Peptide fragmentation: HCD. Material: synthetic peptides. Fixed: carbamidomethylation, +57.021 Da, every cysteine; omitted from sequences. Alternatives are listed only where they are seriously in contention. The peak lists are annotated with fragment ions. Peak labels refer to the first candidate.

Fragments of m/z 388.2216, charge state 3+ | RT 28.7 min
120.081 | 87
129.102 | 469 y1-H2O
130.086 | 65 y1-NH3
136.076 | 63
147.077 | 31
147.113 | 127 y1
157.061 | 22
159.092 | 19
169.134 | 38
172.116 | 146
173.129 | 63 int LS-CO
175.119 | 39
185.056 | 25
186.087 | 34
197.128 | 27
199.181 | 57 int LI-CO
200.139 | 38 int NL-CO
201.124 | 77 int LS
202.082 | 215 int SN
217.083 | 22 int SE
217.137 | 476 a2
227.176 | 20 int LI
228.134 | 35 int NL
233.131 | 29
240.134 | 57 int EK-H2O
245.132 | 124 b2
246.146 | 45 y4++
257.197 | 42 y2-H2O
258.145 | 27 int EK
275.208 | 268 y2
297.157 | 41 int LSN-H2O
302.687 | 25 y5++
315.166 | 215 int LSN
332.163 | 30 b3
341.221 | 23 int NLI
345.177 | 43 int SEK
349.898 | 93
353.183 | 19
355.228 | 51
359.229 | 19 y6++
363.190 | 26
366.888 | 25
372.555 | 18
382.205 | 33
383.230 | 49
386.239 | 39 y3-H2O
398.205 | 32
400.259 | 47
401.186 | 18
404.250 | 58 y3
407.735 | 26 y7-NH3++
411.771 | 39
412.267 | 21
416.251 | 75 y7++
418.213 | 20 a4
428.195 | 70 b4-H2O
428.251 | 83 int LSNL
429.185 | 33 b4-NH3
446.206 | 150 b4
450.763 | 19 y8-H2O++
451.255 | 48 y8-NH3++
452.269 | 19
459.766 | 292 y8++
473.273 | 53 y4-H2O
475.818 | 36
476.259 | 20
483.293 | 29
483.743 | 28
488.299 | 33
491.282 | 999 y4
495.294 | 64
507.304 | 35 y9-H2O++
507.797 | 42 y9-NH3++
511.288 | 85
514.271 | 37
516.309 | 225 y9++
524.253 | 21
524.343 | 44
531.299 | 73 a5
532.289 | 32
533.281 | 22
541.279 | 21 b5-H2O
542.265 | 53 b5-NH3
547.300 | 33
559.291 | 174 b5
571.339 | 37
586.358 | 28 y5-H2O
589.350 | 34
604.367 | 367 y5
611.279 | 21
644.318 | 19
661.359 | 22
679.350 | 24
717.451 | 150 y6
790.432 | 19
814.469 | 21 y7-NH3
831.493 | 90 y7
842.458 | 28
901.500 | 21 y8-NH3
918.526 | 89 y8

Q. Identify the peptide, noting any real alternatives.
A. MLSNLISEKK - high

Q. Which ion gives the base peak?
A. The identity of the m/z 491.282 peak is y4: the last 4 residues (SEKK), charge 1+.

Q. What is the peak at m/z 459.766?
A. m/z 459.766 is y8++: the last 8 residues (SNLISEKK), charge 2+.

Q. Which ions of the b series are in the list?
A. b2, b3, b4 and b5.

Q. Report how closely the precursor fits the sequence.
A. Calculation gives m/z 388.2215, hence an error of +0.2 ppm.